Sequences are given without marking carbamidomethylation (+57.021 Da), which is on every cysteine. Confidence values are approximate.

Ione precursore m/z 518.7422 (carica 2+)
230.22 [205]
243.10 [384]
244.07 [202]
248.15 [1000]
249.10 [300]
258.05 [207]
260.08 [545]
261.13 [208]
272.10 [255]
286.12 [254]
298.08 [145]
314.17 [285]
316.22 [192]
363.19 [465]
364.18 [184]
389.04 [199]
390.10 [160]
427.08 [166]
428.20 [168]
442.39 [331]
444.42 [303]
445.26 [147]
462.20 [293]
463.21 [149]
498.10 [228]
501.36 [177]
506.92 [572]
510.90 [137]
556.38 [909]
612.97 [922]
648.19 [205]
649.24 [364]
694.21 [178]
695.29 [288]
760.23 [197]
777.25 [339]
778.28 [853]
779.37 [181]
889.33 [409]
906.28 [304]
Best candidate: MQEWVDTK
Confidence: 99%
Molecular formula: C45H69N11O15S
Monoisotopic mass: 1035.4695 Da
Precursor mass error: +0.3 ppm
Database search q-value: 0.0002
From protein: N-acetyl-S-(2-succino)cysteine monooxygenase (scmK, P54950)
Residues the ladder does not order: M1-Q2, T7-K8
Fragment annotation:
y2: 248.15
y3: 363.19
y4: 462.20
y5: 648.19
y6: 777.25
b2: 260.08
b3: 389.04
b2-NH3: 243.10

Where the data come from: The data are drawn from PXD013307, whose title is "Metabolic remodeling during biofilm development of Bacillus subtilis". The sample was obtained from Bacillus subtilis subsp. subtilis NCIB 3610 = ATCC 6051 = DSM 10. Time-resolved study of metabolic remodeling during pellicle biofilm development in Bacillus subtilis, combining metabolomics, transcriptomics and proteomics. Biofilm cells were sampled at time points from 8 to 32 hours of growth; these runs are proteomic analyses of late biofilm time points. Recorded for this sample: strain: NCIB 3610; material: pellicle biofilm cells; time: 32 h. Protein digestion was performed with trypsin. Which fragmentation method? HCD. Fragment masses are of low resolution, good to about 0.5 m/z.